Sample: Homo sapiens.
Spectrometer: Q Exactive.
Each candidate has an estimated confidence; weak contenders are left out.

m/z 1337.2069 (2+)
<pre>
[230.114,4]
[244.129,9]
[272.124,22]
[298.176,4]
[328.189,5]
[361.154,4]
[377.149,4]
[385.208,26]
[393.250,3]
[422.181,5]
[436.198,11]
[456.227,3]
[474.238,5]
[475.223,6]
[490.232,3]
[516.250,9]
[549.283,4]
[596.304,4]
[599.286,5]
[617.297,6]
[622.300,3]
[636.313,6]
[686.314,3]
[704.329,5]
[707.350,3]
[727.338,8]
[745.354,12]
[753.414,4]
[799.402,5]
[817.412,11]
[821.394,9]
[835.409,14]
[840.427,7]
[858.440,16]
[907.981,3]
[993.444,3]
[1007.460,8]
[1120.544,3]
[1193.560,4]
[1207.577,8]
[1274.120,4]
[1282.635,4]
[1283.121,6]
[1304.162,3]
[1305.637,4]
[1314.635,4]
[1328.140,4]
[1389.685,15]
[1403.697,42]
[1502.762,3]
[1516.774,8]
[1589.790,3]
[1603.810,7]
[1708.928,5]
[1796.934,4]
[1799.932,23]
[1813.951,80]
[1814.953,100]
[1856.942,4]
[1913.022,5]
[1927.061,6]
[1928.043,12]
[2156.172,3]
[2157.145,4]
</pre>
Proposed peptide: unknown